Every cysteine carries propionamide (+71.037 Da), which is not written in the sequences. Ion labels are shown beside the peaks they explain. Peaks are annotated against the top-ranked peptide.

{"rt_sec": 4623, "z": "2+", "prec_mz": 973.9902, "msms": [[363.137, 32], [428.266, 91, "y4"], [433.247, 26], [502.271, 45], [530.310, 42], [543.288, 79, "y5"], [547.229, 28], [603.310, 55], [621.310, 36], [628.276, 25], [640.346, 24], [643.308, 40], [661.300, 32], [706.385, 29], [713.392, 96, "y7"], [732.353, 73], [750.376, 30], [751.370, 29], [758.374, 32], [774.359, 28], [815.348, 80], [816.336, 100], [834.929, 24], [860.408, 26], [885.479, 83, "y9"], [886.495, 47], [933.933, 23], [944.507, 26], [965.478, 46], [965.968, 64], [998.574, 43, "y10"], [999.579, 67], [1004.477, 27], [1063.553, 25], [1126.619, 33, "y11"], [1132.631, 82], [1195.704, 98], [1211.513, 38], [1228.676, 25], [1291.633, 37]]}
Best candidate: ACGDSTLTQITAGLDPVGR with an M+1 precursor
Match confidence: fairly confident, 90%
Alternatives: n/a
Modified residues: only the fixed ones; Calculated monoisotopic mass: 1944.9575 Da; Share of listed intensity explained: 23%; Measured neutral mass: 1945.966 Da (M+1 peak); Residues whose order the peaks leave open: A1-T8, T11-A12, G13-L14, P16-R19
Probable second peptide in the scan: IFATSTEPVLQQELQLK/2 at m/z 973.04, with b4 at 433.247; y7 at 886.495; y8 at 999.579; y10 at 1195.704

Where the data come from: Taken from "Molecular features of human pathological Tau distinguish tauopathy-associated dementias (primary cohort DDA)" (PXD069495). Sample organism: Homo sapiens. Enzyme used for proteolysis: trypsin. The instrument in this experiment was timsTOF Pro.